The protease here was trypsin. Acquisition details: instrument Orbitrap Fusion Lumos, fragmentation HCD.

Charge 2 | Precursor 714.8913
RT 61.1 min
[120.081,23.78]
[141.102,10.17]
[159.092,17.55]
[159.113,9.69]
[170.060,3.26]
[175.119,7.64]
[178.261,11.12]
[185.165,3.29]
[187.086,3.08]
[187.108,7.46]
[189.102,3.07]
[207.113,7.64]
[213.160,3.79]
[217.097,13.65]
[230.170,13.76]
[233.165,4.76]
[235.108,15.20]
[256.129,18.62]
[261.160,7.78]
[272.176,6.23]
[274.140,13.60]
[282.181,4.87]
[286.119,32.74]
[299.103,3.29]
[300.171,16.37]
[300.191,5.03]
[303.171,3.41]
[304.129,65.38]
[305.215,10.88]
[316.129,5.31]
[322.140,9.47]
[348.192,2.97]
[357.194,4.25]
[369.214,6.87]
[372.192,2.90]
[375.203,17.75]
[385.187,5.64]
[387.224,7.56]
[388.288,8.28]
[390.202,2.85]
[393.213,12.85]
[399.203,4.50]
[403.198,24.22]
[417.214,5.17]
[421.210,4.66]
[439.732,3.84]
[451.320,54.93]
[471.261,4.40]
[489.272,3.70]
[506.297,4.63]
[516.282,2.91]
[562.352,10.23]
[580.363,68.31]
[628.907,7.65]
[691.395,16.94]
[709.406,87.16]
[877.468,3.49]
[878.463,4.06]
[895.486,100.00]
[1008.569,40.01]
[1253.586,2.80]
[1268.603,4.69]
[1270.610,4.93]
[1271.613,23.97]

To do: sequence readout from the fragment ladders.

The neutral mass of the precursor (m/z 714.8913, 2+) is 1427.768 Da.

Take water plus a proton (19.018) as the start and read the y series from the C-terminus:
y1 451.320: +432.302 = K(+304.21)
y2 580.363: +129.043 = E
y3 709.406: +129.043 = E
y4 895.486: +186.080 = W
y5 1008.569: +113.083 = L/I
Mass difference, last y ion to MH+: 420.21 = residues left unassigned

With a proton (1.007) as the starting point, the b ladder from the N-terminus reads:
b2 235.108: +234.101 = a mass that would fit A + Y, or F + S, or H + P
b3 322.140: +87.032 = S
b4 421.210: +99.070 = V

So far the sequence reads {234.101}SVLWEEK[+304.2071], with masses in place of the unread parts. L is written for L/I.

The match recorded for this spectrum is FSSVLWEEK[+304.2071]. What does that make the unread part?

234.101 Da is FS, whose residues add up to 234.100.
Its calculated mass is 1427.762 Da, and the precursor gives 1427.768.

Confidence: near certain, 99%
Assignments: 451.320 y1 | 580.363 y2 | 709.406 y3 | 895.486 y4 | 1008.569 y5 | 235.108 b2 | 322.140 b3 | 421.210 b4 | 562.352 y2-H2O | 691.395 y3-H2O | 877.468 y4-H2O | 878.463 y4-NH3 | 439.732 y4-NH3++ | 217.097 b2-H2O | 304.129 b3-H2O | 403.198 b4-H2O | 516.282 b5-H2O | 207.113 a2 | 393.213 a4 | 159.113 int. SV-CO | 185.165 int. VL-CO | 187.108 int. SV | 213.160 int. VL | 256.129 int. SSV-H2O | 272.176 int. LW-CO | 274.140 int. SSV | 282.181 int. SVL-H2O | 300.171 int. LW | 300.191 int. SVL | 316.129 int. WE | 387.224 int. SSVL | 120.081 immonium F | 159.092 immonium W | 305.215 cleaved tag